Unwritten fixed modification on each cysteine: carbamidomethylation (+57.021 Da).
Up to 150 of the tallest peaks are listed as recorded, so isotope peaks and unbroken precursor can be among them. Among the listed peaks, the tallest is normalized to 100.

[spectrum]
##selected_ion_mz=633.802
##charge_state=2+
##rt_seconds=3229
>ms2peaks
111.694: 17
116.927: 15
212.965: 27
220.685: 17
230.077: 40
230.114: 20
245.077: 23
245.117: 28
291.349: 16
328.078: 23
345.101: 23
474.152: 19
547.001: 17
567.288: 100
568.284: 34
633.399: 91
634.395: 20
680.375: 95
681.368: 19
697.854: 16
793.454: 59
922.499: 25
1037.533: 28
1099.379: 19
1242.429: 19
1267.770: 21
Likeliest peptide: DNDELIASFSR
ID confidence: confident, 99%
Modifications: none; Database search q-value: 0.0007; Protein match: Fructose-bisphosphate aldolase class 1 (fda, P67472); Location: 252-262; Precursor neutral mass: 1265.589 Da; Residues the ladder does not order: D1-N2, A7-R11
Ions assigned: 230.077 is b2; 245.077 is DE internal; 328.078 is b3-NH3; 345.101 is b3; 474.152 is b4; 567.288 is y5; 680.375 is y6; 793.454 is y7; 922.499 is y8; 1037.533 is y9

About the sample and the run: The study compares protein extraction methods for metaproteomics of reclaimed water biofilms. Six methods (B-PER, RIPA, PreOmics, SDS, AllPrep, Urea) were tested on a mixed culture of four bacteria, and the best four were then applied to non-chlorinated and chlorinated treated wastewater effluent biofilms. Protein digestion was performed with trypsin. Run on Q Exactive HF.